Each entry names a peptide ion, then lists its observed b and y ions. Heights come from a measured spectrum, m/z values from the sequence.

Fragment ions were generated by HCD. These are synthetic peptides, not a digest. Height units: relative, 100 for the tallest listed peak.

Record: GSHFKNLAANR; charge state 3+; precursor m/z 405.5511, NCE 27
145.0608: 3 <b2>
175.1190: 18 <y1>
272.6637: 3 <y5^2+>
282.1197: 16 <b3>
289.1619: 11 <y2>
336.1666: 8 <b6^2+>
360.1990: 84 <y3>
392.7086: 11 <b7^2+>
393.7327: 3 <y7^2+>
429.1881: 8 <b4>
431.2361: 100 <y4>
467.2669: 11 <y8^2+>
535.7963: 11 <y9^2+>
544.3202: 29 <y5>
658.3631: 13 <y6>
671.3260: 5 <b6>

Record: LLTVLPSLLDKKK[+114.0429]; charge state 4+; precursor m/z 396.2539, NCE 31
227.1754: 37 <b2>
259.1765: 5 <y3^2+>
261.1557: 15 <y1>
328.2231: 37 <b3>
348.2133: 3 <y8^3+>
373.2320: 12 <y5^2+>
389.2507: 17 <y2>
427.2915: 15 <b4>
429.7740: 14 <y6^2+>
473.2900: 32 <y7^2+>
517.3456: 20 <y3>
521.8164: 100 <y8^2+>
578.3585: 13 <y9^2+>
632.3726: 32 <y4>
745.4567: 29 <y5>
858.5407: 14 <y6>
945.5728: 21 <y7>
1042.6255: 5 <y8>

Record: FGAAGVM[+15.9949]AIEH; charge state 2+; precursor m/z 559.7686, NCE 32
156.0768: 32 <y1>
205.0972: 100 <b2>
276.1343: 82 <b3>
285.1194: 23 <y2>
308.6416: 4 <y5^2+>
347.1714: 10 <b4>
358.1758: 6 <y6^2+>
386.6866: 8 <y7^2+>
398.2034: 13 <y3>
404.1928: 4 <b5>
422.2051: 21 <y8^2+>
457.7237: 4 <y9^2+>
469.2405: 21 <y4>
486.2344: 2 <y10^2+>
503.2613: 3 <b6>
616.2759: 44 <y5>
715.3444: 12 <y6>
772.3658: 57 <y7>
843.4029: 34 <y8>
914.4400: 11 <y9>
971.4615: 23 <y10>

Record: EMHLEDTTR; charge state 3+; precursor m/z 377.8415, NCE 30
175.1190: 57 <y1>
189.1108: 5 <y3^2+>
276.1666: 100 <y2>
377.2143: 98 <y3>
398.1493: 8 <b3>
436.2170: 12 <y7^2+>
492.2412: 53 <y4>
501.7373: 2 <y8^2+>
621.2839: 18 <y5>
734.3679: 15 <y6>

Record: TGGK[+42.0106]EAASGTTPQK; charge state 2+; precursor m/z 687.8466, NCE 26
147.1128: 9 <y1>
159.0764: 4 <b2>
216.0979: 3 <b3>
275.1714: 3 <y2>
372.2242: 86 <y3>
386.2034: 57 <b4>
473.2718: 20 <y4>
515.2460: 38 <b5>
574.3195: 6 <y5>
580.3013: 20 <y11^2+>
586.2831: 26 <b6>
608.8120: 15 <y12^2+>
631.3409: 37 <y6>
637.3228: 5 <y13^2+>
657.3203: 21 <b7>
718.3730: 73 <y7>
744.3522: 9 <b8>
789.4101: 78 <y8>
801.3737: 3 <b9>
860.4472: 100 <y9>
902.4214: 7 <b10>
989.4898: 95 <y10>
1003.4691: 11 <b11>
1159.5953: 3 <y11>
1216.6168: 5 <y12>
1228.5804: 3 <b13>

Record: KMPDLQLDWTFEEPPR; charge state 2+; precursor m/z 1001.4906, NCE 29
175.1190: 7 <y1>
260.1427: 11 <b2>
369.2245: 70 <y3>
472.2224: 11 <b4>
498.2671: 15 <y4>
627.3097: 7 <y5>
774.3781: 19 <y6>
871.9229: 100 <y14^2+>
875.4258: 30 <y7>
937.4431: 26 <y15^2+>
941.4761: 15 <b8>
1061.5051: 48 <y8>
1176.5320: 56 <y9>
1289.6161: 48 <y10>
1417.6747: 26 <y11>
1530.7587: 19 <y12>
1633.7567: 7 <b13>
1742.8384: 30 <y14>

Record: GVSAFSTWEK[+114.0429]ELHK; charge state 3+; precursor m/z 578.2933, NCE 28
147.1128: 4 <y1>
157.0972: 16 <b2>
244.1292: 3 <b3>
284.1717: 4 <y2>
397.2558: 2 <y3>
526.2984: 3 <y4>
542.2827: 3 <y7^2+>
592.8066: 7 <y8^2+>
636.3226: 19 <y9^2+>
709.8568: 38 <y10^2+>
745.3754: 17 <y11^2+>
768.4363: 6 <y5>
788.8914: 100 <y12^2+>
897.4789: 8 <y6>
1083.5582: 8 <y7>
1184.6058: 4 <y8>
1271.6378: 5 <y9>

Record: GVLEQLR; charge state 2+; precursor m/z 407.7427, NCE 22
157.0972: 31 <b2>
175.1190: 6 <y1>
270.1812: 11 <b3>
288.2030: 5 <y2>
329.6978: 67 <y5^2+>
379.2320: 1 <y6^2+>
416.2616: 34 <y3>
527.2824: 3 <b5>
545.3042: 60 <y4>
640.3665: 2 <b6>
658.3882: 100 <y5>

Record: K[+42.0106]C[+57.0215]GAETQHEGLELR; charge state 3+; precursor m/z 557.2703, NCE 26
175.1190: 2 <y1>
288.2030: 11 <y2>
331.1435: 13 <b2>
388.1649: 3 <b3>
417.2456: 1 <y3>
427.2299: 10 <y7^2+>
459.2020: 2 <b4>
477.7085: 6 <b8^2+>
530.3297: 1 <y4>
541.7831: 7 <y9^2+>
542.2299: 7 <b9^2+>
570.7405: 2 <b10^2+>
587.3511: 14 <y5>
588.2446: 3 <b5>
606.3044: 6 <y10^2+>
627.2826: 2 <b11^2+>
641.8229: 6 <y11^2+>
670.3337: 100 <y12^2+>
689.2923: 1 <b6>
691.8039: 8 <b12^2+>
716.3937: 13 <y6>
750.3490: 45 <y13^2+>
817.3509: 3 <b7>
853.4526: 10 <y7>
981.5112: 2 <y8>
1082.5588: 1 <y9>

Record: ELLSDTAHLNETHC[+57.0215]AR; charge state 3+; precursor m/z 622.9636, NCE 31
175.1190: 6 <y1>
243.1339: 20 <b2>
246.1561: 3 <y2>
272.1265: 4 <y4^2+>
322.6503: 3 <y5^2+>
406.1867: 7 <y3>
444.1931: 2 <y7^2+>
500.7351: 4 <y8^2+>
543.2456: 10 <y4>
569.2645: 29 <y9^2+>
604.7831: 14 <y10^2+>
644.2933: 10 <y5>
655.3069: 24 <y11^2+>
712.8204: 27 <y12^2+>
756.3364: 100 <y13^2+>
773.3359: 6 <y6>
812.8785: 62 <y14^2+>
869.4205: 4 <y15^2+>
887.3788: 28 <y7>
1000.4629: 21 <y8>
1137.5219: 8 <y9>
1208.5590: 2 <y10>

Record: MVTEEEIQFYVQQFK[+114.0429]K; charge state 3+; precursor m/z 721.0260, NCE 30
147.1128: 21 <y1>
231.1162: 94 <b2>
332.1638: 17 <b3>
389.2507: 31 <y2>
396.7218: 5 <y5^2+>
446.2560: 9 <y6^2+>
461.2065: 11 <b4>
527.7877: 11 <y7^2+>
536.3191: 56 <y3>
590.2490: 7 <b5>
601.3218: 12 <y8^2+>
664.3777: 51 <y4>
719.2916: 30 <b6>
721.8932: 20 <y10^2+>
786.4145: 10 <y11^2+>
792.4363: 89 <y5>
832.3757: 20 <b7>
850.9358: 26 <y12^2+>
891.5047: 100 <y6>
915.4570: 15 <y13^2+>
960.4343: 27 <b8>
965.9809: 74 <y14^2+>
1015.5151: 12 <y15^2+>
1054.5680: 95 <y7>
1107.5027: 20 <b9>
1201.6365: 74 <y8>
1329.6949: 42 <y9>
1442.7791: 10 <y10>
1571.8217: 4 <y11>

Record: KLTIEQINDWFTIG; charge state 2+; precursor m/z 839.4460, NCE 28
189.1234: 78 <y2>
242.1863: 12 <b2>
290.1711: 54 <y3>
343.2340: 14 <b3>
437.2395: 18 <y4>
456.3181: 31 <b4>
470.7767: 3 <b8^2+>
528.2902: 24 <b9^2+>
585.3607: 33 <b5>
621.3299: 62 <b10^2+>
623.3188: 2 <y5>
694.8641: 33 <b11^2+>
713.4192: 30 <b6>
745.3879: 95 <b12^2+>
801.9299: 5 <b13^2+>
826.5033: 56 <b7>
852.3887: 2 <y7>
940.5462: 26 <b8>
1055.5731: 100 <b9>
1241.6525: 71 <b10>
1388.7208: 35 <b11>
1489.7686: 11 <b12>

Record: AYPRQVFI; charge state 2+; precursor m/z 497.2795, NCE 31
132.1019: 18 <y1>
235.1077: 9 <b2>
279.1703: 14 <y2>
380.2292: 3 <y6^2+>
488.2616: 3 <b4>
616.3202: 10 <b5>
662.3984: 2 <y5>
715.3886: 24 <b6>
759.4512: 100 <y6>
862.4570: 12 <b7>